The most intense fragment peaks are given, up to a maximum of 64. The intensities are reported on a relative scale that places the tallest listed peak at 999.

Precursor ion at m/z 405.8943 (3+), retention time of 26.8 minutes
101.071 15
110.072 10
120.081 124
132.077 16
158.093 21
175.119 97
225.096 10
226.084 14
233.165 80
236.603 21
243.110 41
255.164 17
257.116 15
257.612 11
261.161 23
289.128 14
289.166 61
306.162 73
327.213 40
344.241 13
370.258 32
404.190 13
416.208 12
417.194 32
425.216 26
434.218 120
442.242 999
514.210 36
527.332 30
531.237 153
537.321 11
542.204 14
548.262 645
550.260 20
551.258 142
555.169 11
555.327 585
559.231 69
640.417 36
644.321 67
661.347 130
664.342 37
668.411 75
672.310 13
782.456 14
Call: RGLDILNQMR (confidence 0.99)
PTMs: none | Mass error: +4.7 ppm | Intensity explained: 80% | Cleavages seen: 7 of 9 | Order taken from the database: R1-L3
Peak labels: 175.119 -> y(1), 306.162 -> y(2), 434.218 -> y(3), 548.262 -> y(4), 661.347 -> y(5), 327.213 -> b(3), 442.242 -> b(4), 555.327 -> b(5), 668.411 -> b(6), 782.456 -> b(7), 158.093 -> y(1)-17, 416.208 -> y(3)-18, 417.194 -> y(3)-17, 531.237 -> y(4)-17, 644.321 -> y(5)-17, 425.216 -> b(4)-17, 537.321 -> b(5)-18, 527.332 -> a(5), 640.417 -> a(6), 243.110 -> int NQ, 101.071 -> imm. Q

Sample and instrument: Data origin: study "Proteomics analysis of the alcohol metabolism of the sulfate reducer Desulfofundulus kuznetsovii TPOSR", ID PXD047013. Material from Desulfofundulus sp. TPOSR was analysed. Experimental condition: strain: TPOSR (DSM 110707); genome: GCF_011393055.1; material: cells; treatment: lactate (20 mM) as electron donor; time: mid-exponential phase. Proteins were digested with trypsin. These are HCD spectra acquired on Orbitrap Exploris 480.